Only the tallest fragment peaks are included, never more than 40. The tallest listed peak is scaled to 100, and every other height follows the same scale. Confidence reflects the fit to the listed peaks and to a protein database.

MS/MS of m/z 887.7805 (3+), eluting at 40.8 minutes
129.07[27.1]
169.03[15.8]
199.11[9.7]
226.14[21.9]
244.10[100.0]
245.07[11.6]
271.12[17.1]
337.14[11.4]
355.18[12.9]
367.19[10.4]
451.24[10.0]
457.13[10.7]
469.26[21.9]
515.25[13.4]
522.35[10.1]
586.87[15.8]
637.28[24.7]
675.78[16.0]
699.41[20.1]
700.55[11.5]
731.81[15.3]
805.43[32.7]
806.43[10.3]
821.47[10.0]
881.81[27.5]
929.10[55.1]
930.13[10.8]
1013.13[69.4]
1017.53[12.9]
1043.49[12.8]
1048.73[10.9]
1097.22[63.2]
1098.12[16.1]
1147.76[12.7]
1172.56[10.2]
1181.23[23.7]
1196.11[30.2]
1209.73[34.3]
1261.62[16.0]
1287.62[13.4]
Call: KAAPTPAPAPEDDLDESEKALAAEPK
Confidence: 0.95
Other candidates: KATPAPAPAPEDDLDESEKALAAEPK - 0.05
Another sequence also explains some of the peaks.
Mods: none; Chemical formula: C115H185N29O43; Theoretical neutral mass: 2660.3181 Da; Intensity explained: 86%; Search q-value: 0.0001; Measured neutral mass: 2660.320 Da; Order taken from the database: K1-A2, P8-A9, P10-D13, S17-K19, A22-E24, P25-K26
What each peak is (top candidate): 244.10 y2, 1013.13 y19++, 1097.22 y21++, 929.10 y17++, 1209.73 b24++, 805.43 b9, 1196.11 y23++, 881.81 precursor-H2O+++, 129.07 y1-H2O, 637.28 b7, 226.14 y2-H2O, 469.26 b5, 699.41 y7, 271.12 b3, 675.78 y19+++, 1261.62 b13, 586.87 y11++, 731.81 y21+++, 515.25 y5, 1287.62 y12, 355.18 y3-H2O, 1017.53 b20++, 1043.49 y10, 1147.76 y22++, 700.55 y7 isotope, 1048.73 y20++, 806.43 b9 isotope, 1172.56 y11, 522.35 y10++, 821.47 y24+++, 451.24 b5-H2O

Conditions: The sample was taken from Xenopus laevis. Recorded for this sample: material: egg extract; extract: biotinylated H3.3 N-terminal tail peptide pull-down, streptavidin beads. Protein digestion was performed with trypsin. The measurements used Orbitrap Fusion as the mass spectrometer and HCD for fragmentation. Fragment m/z values are accurate only to about 0.5.